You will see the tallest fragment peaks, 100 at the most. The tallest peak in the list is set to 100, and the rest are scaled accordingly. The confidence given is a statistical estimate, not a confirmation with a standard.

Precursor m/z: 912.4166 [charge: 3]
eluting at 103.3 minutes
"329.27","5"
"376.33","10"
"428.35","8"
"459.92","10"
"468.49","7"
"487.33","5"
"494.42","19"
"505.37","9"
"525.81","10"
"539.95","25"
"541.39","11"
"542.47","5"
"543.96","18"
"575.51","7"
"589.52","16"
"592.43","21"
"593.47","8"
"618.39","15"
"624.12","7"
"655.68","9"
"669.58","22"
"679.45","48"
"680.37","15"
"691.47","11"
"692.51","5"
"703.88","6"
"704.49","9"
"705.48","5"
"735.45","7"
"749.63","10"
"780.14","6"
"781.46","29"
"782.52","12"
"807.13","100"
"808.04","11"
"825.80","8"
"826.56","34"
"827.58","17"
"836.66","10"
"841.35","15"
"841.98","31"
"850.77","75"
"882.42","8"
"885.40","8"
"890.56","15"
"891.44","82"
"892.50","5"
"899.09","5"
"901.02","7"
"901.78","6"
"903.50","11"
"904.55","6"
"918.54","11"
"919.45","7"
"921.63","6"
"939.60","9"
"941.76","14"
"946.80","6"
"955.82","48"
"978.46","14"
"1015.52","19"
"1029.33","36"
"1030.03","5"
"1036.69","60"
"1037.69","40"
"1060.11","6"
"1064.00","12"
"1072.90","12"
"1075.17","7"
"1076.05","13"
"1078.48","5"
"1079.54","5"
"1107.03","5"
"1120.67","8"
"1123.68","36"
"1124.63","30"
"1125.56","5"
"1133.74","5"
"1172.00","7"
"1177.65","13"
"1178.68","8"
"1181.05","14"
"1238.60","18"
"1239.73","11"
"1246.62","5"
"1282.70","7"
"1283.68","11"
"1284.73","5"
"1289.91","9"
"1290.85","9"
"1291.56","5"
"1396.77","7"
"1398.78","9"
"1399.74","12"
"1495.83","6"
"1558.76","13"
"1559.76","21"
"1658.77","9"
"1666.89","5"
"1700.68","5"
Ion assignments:
376.33 → y1 +K(tmt)
505.37 → y2 +E
592.43 → y3 +S
679.45 → y4 +S
826.56 → y5 +F
939.60 → y6 +L
1036.69 → y7 +P
1123.68 → y8 +S
1238.60 → y9 +D
1398.78 → y10 +C(cam)
1558.76 → y11 +C(cam)
780.14 → y11(2+)
618.39 → b4
781.46 → b5 +Y
918.54 → b6 +H
459.92 → b6(2+)
1078.48 → b7 +C(cam)
539.95 → b7(2+)
1177.65 → b8 +V
589.52 → b8(2+)
669.58 → b9(2+) +C(cam)
749.63 → b10(2+) +C(cam)
807.13 → b11(2+) +D
850.77 → b12(2+) +S
899.09 → b13(2+) +P
955.82 → b14(2+) +L
1029.33 → b15(2+) +F
1072.90 → b16(2+) +S
921.63 → y6-H2O
841.35 → b12-H2O(2+)
1107.03 → b17-H2O(2+)
593.47 → y3+i
680.37 → y4+i
782.52 → b5+i
827.58 → y5+i
919.45 → b6+i
1037.69 → y7+i
1124.63 → y8+i
1178.68 → b8+i
1239.73 → y9+i
Suggested sequence: (tmt)-EAGMYHC(cam)VC(cam)C(cam)DSPLFSSEK(tmt) - 0.99
Calculated mass: 2734.2265 Da | Error: +0.5 ppm | Matched intensity: 59% | Cleavages seen: 15 of 18 | Source protein: Methionine-R-sulfoxide reductase B2, mitochondrial (MSRB2, Q9Y3D2) | Residues: 84-102 | Protein's organism: Homo sapiens | Order not shown by the fragments: E1-M4

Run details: Origin (species): Homo sapiens. Proteolytic enzyme: trypsin. Fragment spectra were generated by CID and measured on Orbitrap Fusion Lumos. Low-resolution MS/MS; allow 0.5 m/z on fragment masses.